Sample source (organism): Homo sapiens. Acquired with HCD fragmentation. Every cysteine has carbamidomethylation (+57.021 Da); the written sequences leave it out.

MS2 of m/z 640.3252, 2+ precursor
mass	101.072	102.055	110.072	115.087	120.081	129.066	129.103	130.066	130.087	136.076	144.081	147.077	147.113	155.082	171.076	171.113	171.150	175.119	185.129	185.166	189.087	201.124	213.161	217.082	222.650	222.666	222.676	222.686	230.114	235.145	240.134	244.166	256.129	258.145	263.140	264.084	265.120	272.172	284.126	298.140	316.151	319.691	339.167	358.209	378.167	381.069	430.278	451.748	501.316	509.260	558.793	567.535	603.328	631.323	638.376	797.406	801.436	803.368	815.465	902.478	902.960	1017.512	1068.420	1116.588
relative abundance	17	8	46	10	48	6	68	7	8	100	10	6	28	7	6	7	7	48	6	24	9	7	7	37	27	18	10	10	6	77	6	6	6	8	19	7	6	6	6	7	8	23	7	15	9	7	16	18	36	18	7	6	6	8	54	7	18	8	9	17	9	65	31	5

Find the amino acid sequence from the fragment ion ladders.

The precursor at m/z 640.3252, charge 2+, has a neutral mass of 1278.636 Da.

We read the y series from the C-terminus, starting from water plus a proton (19.018):
y1 175.119: +156.101 = R
y? 430.278: +255.159 = a mass that would fit R + V
y? 501.316: +71.038 = A
y? 638.376: +137.060 = H
y? 801.436: +163.060 = Y
y? 902.478: +101.042 = T
y? 1017.512: +115.034 = D
y? 1116.588: +99.076 = V
Subtract the last y ion from the whole peptide (MH+): 163.06 = Y

Here is the b series, read from the N-terminus and starting from a proton (1.007):
b2 263.140: +262.133 = a mass that would fit V + Y
b3 378.167: +115.027 = D

Result: YVDTYHA<gap 255.159>R, incomplete where a mass is shown.

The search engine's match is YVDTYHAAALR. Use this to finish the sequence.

255.159 = AAL (calculated 255.158)
The whole peptide comes to 1278.636 Da, against 1278.636 measured.

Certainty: 99%
Labelled peaks:
| m/z | ion |
|---|---|
| 110.072 | imm H |
| 136.076 | imm Y |
| 175.119 | y1 |
| 185.129 | internal-AL |
| 189.087 | internal-DT-CO |
| 217.082 | internal-DT |
| 235.145 | a2 |
| 263.140 | b2 |
| 265.120 | internal-TY |
| 298.140 | internal-VDT-H2O |
| 316.151 | internal-VDT |
| 319.691 | y6^2 |
| 378.167 | b3 |
| 430.278 | y4 |
| 451.748 | y8^2 |
| 501.316 | y5 |
| 509.260 | y9^2 |
| 558.793 | y10^2 |
| 631.323 | p-H2O^2 |
| 638.376 | y6 |
| 801.436 | y7 |
| 902.478 | y8 |
| 1017.512 | y9 |
| 1116.588 | y10 |